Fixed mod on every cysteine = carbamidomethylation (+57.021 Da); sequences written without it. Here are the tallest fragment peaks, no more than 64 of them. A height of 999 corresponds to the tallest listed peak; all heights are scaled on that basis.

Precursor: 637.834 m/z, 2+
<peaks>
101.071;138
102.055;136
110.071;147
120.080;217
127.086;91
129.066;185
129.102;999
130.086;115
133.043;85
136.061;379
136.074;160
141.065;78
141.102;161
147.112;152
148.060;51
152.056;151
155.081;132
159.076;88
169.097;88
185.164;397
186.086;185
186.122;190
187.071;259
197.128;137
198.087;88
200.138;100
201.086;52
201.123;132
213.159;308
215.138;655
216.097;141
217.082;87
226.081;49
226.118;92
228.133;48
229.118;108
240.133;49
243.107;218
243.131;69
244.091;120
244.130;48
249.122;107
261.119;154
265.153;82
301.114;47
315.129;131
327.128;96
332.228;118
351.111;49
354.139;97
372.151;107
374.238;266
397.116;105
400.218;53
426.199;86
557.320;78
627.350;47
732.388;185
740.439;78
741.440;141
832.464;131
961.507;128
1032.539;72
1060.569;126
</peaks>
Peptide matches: unidentified

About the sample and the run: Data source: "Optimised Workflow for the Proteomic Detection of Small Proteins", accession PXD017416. The sample under study is from Bacillus subtilis subsp. subtilis str. 168. Experimental condition: strain: 168 trp+; material: cells (intracellular proteins); extract: Lys-C digest; method: Q Exactive, HCD. Fragment ions were generated by HCD.